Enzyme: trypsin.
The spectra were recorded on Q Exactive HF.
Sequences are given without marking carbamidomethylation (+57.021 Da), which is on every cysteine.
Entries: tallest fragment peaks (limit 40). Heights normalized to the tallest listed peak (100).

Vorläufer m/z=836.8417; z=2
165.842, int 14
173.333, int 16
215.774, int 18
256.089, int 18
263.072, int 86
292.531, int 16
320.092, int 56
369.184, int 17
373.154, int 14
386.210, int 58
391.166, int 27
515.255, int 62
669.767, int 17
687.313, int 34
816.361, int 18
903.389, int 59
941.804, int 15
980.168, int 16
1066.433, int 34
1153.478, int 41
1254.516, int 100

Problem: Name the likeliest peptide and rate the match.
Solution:
1) M[Oxidation]DGVTSYSEGDEPNR | 99%

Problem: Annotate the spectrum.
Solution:
- y3, 386.210
- y4, 515.255
- y6, 687.313
- y7, 816.361
- y8, 903.389
- y9, 1066.433
- y10, 1153.478
- y11, 1254.516
- b2, 263.072
- b3, 320.092
- y3-NH3, 369.184

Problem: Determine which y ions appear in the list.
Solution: y3, y4, y6, y7, y8, y9, y10 and y11.

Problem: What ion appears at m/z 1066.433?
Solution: That's y9 at m/z 1066.433, in other words the last 9 residues (YSEGDEPNR), charge 1+.

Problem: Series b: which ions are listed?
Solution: b2 and b3.